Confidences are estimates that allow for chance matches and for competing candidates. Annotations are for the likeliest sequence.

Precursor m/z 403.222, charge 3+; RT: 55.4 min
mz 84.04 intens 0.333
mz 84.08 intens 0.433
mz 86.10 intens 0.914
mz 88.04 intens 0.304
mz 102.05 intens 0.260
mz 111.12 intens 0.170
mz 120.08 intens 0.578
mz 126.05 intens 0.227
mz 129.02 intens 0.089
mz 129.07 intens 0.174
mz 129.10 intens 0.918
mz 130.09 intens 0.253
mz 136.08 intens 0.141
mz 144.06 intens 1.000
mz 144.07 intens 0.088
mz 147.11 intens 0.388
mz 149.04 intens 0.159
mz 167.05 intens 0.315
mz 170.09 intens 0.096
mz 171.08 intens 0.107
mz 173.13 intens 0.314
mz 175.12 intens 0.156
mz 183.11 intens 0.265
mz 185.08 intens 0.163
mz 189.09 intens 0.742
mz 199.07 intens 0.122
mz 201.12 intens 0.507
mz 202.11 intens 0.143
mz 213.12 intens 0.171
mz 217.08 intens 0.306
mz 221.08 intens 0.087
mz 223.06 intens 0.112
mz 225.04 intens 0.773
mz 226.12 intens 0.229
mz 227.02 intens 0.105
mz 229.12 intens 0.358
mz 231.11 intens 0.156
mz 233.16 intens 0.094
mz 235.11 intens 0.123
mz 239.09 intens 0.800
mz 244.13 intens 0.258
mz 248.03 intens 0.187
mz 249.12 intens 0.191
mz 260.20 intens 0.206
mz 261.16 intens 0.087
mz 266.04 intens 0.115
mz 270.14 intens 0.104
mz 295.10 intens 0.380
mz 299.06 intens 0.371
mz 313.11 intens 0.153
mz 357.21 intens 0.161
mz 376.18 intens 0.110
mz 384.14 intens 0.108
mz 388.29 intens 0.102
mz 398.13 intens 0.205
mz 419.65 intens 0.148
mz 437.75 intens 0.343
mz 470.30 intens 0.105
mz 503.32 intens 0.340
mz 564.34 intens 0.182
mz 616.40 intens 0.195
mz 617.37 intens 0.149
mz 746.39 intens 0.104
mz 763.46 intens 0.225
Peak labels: 147.11 y(1) +K | 260.20 y(2) +I | 388.29 y(3) +K | 503.32 y(4) +D | 616.40 y(5) +L | 763.46 y(6) +F | 217.08 b(2) +DT | 129.10 y(1)-H2O | 130.09 y(1)-NH3 | 437.75 y(7)-H2O^2 | 199.07 b(2)-H2O | 88.04 a(1) | 189.09 a(2) | 357.21 int(LDK) | 376.18 int(VEF) | 470.30 int(LDKI) | 84.04 imm(E-H2O) | 84.08 imm(K-NH3) | 86.10 imm(L/I) | 102.05 imm(E) | 120.08 imm(F)
Likeliest peptide: DTVEFLDKIK [99%]
Modifications: none; Theoretical neutral mass: 1206.6496 Da; Cleavages seen: 7 of 9; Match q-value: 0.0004; Neutral mass: 1206.644 Da; Order not fixed by the main ion series: D1-T2, V3-E4

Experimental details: This sample is of Nitrospira moscoviensis origin. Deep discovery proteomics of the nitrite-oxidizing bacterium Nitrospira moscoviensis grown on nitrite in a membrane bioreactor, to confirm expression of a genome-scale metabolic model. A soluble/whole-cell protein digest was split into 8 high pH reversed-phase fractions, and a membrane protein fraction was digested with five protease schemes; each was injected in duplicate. Conditions of this sample: run type: fraction series; strain: M-1; genome: NZ_CP011801.1; material: cells; medium: NOB mineral salts medium with nitrite; setting: membrane bioreactor, steady state; extract: soluble protein fraction, high pH reversed-phase fractionated; fraction: high pH fraction 3. Protein cleavage by trypsin. Instrument for these spectra: Q Exactive.